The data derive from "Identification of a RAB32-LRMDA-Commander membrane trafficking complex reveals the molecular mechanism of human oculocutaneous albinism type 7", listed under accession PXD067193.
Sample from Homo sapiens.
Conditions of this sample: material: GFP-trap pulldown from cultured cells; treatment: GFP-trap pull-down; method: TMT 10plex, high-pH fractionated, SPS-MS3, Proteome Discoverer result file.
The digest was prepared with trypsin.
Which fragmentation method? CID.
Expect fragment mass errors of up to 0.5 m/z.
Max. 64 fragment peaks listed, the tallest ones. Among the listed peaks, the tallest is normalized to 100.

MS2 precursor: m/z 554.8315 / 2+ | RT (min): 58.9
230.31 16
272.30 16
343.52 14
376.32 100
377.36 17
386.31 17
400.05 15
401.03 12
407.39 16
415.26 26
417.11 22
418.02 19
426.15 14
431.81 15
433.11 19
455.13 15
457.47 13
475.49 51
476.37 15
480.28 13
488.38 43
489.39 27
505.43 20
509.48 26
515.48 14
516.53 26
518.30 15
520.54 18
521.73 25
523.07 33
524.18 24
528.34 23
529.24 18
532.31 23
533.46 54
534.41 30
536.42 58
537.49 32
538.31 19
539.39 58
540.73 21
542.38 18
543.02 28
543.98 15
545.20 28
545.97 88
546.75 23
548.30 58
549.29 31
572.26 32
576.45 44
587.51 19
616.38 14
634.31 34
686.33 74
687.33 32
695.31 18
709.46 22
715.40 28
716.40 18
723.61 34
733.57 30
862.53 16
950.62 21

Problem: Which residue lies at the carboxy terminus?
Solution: Lysine, K.

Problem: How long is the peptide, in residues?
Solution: Residues: 8.

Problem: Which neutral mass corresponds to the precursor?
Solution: From (m/z − 1.00728) × 2 we get 1107.648 Da.

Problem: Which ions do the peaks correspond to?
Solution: 376.32 y1, 475.49 y2, 576.45 y3, 723.61 y4, 950.62 y6, 386.31 b4, 533.46 b5, 634.31 b6, 733.57 b7, 457.47 y2-H2O, 515.48 b5-H2O, 616.38 b6-H2O, 230.31 a3, 545.97 prec-H2O^2, 377.36 y1+i, 476.37 y2+i

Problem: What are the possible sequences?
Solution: TGVQFTVK(+229.16)
Estimated probability: 0.99
Close rivals: nothing close

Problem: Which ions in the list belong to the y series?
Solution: y1, y2, y3, y4 and y6.

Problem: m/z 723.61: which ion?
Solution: m/z 723.61 represents y4, namely the last 4 residues (FTVK), charge 1+.

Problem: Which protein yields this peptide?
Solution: Signal transducer and activator of transcription 1-alpha/beta (STAT1, P42224), residues 337 to 344.

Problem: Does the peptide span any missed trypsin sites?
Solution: None were missed.